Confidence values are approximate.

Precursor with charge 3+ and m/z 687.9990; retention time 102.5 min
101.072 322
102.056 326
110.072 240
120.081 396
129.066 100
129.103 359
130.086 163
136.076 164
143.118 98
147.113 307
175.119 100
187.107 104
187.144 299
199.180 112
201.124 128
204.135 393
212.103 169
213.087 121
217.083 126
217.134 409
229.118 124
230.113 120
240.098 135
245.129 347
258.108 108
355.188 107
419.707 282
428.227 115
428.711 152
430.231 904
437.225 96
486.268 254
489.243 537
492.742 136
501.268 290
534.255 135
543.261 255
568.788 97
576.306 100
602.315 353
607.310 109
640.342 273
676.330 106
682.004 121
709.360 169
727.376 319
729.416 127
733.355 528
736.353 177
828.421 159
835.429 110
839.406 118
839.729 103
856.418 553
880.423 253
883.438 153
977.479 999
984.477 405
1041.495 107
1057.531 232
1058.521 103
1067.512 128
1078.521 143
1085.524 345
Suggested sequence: LRESPGSEQTPFMTAPEGK
Posterior probability: 99%
Lower-ranked matches: none close
Modified residues: none
Elemental formula: C88H140N24O31S
Precursor error: -4.1 ppm
Residues the ladder does not order: L1-S4, P5-G6, P16-E17
Peak identities:
y9	977.479
y4	430.231
b8	856.418
y9²⁺	489.243
y7	733.355
internal PF-CO	217.134
b9	984.477
Imm-F	120.081
y2	204.135
y1-H2O	129.103
y6	602.315
internal PF	245.129
b10	1085.524
Imm-E	102.056
Imm-Q	101.072
b7	727.376
y1	147.113
y5	501.268
b8-H2O²⁺	419.707
b6	640.342
b10²⁺	543.261
b4	486.268
y8	880.423
a10	1057.531
internal QT-H2O	212.103
b7-H2O	709.360
y1-NH3	130.086
a8	828.421
b8²⁺	428.711
y10	1078.521
b9²⁺	492.742
b10-H2O²⁺	534.255
internal EQ-H2O	240.098
b10-H2O	1067.512
internal ES	217.083
parent-H2O³⁺	682.004
internal QT	230.113
internal EQ	258.108
b7-H2O²⁺	355.188
y2-NH3	187.107

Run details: Derived from Homo sapiens. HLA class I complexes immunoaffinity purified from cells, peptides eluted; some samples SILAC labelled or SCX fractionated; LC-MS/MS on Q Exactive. Sample details: material: cells; extract: HLA class I bound peptides (immunoprecipitation); fraction: SCX fraction 2. MS2 fragmentation method: HCD.